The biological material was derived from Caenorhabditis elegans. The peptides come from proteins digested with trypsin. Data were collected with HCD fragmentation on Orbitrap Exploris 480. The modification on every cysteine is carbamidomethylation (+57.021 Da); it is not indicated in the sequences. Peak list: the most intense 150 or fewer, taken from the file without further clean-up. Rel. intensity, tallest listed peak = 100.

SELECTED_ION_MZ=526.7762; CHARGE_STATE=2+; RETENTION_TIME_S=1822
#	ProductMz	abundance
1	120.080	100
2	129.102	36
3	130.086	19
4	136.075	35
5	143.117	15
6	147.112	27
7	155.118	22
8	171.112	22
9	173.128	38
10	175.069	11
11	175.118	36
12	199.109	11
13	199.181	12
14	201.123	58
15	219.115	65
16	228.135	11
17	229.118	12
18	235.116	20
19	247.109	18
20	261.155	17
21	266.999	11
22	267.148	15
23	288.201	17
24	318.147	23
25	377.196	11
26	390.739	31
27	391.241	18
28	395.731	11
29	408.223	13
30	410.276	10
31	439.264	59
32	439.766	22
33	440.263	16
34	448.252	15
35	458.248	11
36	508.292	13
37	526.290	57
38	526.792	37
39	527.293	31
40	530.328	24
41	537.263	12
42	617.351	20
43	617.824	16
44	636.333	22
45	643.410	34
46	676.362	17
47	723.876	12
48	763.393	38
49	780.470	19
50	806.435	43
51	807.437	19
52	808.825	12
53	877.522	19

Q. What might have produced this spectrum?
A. M[Oxidation]VAVVEFNK
Certainty: 99%
Other possibilities: -

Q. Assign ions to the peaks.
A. 120.080 = F immonium | 129.102 = y1-H2O | 130.086 = y1-NH3 | 147.112 = y1 | 219.115 = a2 | 247.109 = b2 | 261.155 = y2 | 318.147 = b3 | 408.223 = y3 | 537.263 = y4 | 636.333 = y5 | 806.435 = y7 | 807.437 = y7 isotope

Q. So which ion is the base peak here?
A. The ion F immonium gives the peak at m/z 120.080; it corresponds to the immonium ion of phenylalanine.

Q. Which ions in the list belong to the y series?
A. y1, y2, y3, y4, y5 and y7.

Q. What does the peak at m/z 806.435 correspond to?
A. Assignment for m/z 806.435: y7, i.e. the last 7 residues (AVVEFNK), charge 1+.